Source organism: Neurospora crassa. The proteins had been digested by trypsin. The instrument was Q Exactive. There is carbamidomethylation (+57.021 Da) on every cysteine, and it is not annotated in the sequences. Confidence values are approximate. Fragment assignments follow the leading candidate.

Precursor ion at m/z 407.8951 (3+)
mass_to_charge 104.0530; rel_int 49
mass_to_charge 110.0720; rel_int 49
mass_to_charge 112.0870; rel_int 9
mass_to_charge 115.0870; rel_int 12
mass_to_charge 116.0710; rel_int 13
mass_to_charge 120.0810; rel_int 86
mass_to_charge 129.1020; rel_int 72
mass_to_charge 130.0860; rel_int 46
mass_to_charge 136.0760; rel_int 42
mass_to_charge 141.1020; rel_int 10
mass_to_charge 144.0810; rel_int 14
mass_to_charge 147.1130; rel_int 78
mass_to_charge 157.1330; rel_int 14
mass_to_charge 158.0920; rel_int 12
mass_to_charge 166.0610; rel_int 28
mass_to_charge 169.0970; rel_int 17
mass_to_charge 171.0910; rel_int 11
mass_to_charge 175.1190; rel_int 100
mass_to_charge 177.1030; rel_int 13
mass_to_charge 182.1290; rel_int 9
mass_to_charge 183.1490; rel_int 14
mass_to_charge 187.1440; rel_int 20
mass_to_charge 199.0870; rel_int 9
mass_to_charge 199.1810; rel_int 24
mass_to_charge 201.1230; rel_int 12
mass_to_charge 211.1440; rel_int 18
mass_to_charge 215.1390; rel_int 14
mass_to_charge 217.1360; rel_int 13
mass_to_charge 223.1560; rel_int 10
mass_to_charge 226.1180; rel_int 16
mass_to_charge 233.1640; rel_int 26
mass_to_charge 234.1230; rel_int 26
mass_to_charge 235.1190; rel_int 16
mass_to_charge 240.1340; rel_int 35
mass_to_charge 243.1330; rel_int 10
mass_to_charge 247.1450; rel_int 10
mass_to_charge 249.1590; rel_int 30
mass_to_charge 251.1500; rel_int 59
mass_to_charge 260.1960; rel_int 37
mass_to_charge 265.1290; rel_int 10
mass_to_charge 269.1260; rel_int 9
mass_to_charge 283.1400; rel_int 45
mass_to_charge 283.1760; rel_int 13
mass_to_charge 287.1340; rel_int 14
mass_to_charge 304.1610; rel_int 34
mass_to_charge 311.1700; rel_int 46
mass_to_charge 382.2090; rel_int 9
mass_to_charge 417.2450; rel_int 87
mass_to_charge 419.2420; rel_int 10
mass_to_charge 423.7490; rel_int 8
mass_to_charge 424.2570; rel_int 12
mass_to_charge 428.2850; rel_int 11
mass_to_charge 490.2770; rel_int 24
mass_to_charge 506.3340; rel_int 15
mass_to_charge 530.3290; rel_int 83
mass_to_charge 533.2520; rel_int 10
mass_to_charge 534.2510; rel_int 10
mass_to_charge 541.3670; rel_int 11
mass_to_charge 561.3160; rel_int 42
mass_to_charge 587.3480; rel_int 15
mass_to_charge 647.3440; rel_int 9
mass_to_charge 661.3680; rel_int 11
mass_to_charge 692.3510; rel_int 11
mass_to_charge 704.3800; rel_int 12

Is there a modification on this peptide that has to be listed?
Nope.

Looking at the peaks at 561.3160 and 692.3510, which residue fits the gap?
Spacing 131.0350 -> methionine (M), residue mass 131.0405.

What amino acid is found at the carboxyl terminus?
R, arginine.

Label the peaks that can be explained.
175.1190 y1, 304.1610 y2, 417.2450 y3, 530.3290 y4, 661.3680 y5, 251.1500 b2, 419.2420 b4, 490.2770 b5, 561.3160 b6, 692.3510 b7, 158.0920 y1-NH3, 287.1340 y2-NH3, 223.1560 a2, 240.1340 int PAA, 311.1700 int PAAA, 104.0530 imm M, 110.0720 imm H, 112.0870 imm R-NH3

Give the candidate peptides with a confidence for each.
1. IHPAAAMLLER	near certain, 99%

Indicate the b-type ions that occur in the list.
b2, b4, b5, b6 and b7.

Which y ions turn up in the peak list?
y1, y2, y3, y4 and y5.

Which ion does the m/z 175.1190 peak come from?
mz=175.1190; ion=y1; description=the last residue (R), charge 1+

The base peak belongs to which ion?
At m/z 175.1190 the ion is y1, which denotes the last residue (R), charge 1+.